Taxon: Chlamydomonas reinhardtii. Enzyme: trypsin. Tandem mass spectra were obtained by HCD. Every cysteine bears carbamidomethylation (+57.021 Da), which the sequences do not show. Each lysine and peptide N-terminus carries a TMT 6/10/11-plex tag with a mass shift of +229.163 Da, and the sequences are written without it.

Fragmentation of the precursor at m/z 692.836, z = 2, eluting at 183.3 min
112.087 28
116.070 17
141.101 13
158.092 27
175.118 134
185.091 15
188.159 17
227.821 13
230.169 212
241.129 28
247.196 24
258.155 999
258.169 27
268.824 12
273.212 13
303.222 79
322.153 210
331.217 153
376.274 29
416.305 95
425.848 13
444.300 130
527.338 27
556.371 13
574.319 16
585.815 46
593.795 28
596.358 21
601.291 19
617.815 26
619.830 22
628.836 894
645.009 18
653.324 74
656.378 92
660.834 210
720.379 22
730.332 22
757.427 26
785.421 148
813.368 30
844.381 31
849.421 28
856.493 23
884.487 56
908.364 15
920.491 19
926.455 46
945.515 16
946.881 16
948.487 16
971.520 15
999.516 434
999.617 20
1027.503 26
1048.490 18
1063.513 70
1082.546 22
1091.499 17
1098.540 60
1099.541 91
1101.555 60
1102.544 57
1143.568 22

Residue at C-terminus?
That is arginine (R).

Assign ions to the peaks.
ion	m/z
imm. R-NH3	112.087
y1-NH3	158.092
y1	175.118
intact tag	230.169
y2-CH4SO	258.155
a1	303.222
y2	322.153
b1	331.217
a2	416.305
b2	444.300
b3-CH4SO	527.338
y5-CH4SO	601.291
b4-CH4SO	656.378
p-CH4SO(2+)	660.834
b4	720.379
y6-CH4SO	730.332
b5-CH4SO	785.421
b5	849.421
b6-CH4SO	884.487
a6	920.491
b6	948.487
b7-CH4SO	999.516
b7	1063.513

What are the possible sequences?
TLM(ox)EEVDM(ox)R (confidence 99%)

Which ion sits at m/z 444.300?
m/z 444.300 represents b2, namely the first 2 residues (TL), charge 1+.

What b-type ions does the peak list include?
b1, b2, b4, b5, b6 and b7.